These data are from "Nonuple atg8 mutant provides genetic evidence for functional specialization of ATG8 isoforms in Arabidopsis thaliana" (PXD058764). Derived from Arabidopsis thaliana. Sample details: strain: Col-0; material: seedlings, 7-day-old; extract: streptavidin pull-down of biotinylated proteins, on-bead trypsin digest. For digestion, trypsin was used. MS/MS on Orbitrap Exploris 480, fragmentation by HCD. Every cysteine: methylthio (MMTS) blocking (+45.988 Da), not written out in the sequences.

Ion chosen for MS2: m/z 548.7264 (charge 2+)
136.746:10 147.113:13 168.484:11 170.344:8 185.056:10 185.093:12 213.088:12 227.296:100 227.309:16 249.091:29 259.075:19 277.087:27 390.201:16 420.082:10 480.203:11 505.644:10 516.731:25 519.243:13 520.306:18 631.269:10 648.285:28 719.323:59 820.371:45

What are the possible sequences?
M[Oxidation]ETAEENEK
Assignment confidence: 99%

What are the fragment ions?
- 147.113: y1
- 213.088: b2-CH4SO
- 249.091: a2
- 259.075: b2-H2O
- 277.087: b2
- 390.201: y3
- 516.731: precursor-CH4SO^2
- 519.243: y4
- 648.285: y5
- 719.323: y6
- 820.371: y7

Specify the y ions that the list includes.
y1, y3, y4, y5, y6 and y7.

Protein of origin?
Nucleolar protein 56 (At1g56110, A0A178WNA8), residues 480 to 488.

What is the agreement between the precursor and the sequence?
The m/z should be 548.7268 in theory, so the error is -0.7 ppm.